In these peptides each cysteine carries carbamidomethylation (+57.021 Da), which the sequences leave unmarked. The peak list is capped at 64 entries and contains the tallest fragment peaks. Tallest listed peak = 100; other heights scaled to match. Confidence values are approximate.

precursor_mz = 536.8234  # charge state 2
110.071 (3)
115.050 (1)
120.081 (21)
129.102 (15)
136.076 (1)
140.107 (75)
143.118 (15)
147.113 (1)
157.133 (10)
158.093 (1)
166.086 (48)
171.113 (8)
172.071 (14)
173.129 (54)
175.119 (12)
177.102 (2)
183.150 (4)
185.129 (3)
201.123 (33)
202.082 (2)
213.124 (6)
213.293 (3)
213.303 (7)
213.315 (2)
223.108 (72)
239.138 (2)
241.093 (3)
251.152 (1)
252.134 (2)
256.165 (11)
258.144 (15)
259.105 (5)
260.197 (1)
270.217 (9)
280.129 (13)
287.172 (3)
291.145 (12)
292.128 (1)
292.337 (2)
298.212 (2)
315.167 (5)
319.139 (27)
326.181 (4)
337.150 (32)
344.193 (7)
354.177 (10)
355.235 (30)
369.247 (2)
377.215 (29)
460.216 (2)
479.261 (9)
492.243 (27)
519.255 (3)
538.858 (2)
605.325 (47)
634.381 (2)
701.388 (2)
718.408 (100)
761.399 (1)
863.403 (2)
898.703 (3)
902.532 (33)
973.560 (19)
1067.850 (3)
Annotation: 143.118 (a2); 158.093 (y1-NH3); 171.113 (b2); 175.119 (y1); 355.235 (b3); 369.247 (AK(prop)L internal); 377.215 (y3); 492.243 (y4); 605.325 (y5); 701.388 (y6-NH3); 718.408 (y6); 902.532 (y7); 973.560 (y8)
What it could be:
1. VAK(prop)LLDTTR (90%)
Mods: propionylation on K3 | Mass error: +3.2 ppm | Explained intensity: 36% | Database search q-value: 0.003 | Protein match: RNA annealing protein YRA1 (YRA1, Q12159) | Protein's organism: Saccharomyces cerevisiae | Neutral mass: 1071.632 Da

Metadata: The biological source of the sample is Saccharomyces cerevisiae. Digest: trypsin. These spectra were measured on Q Exactive HF.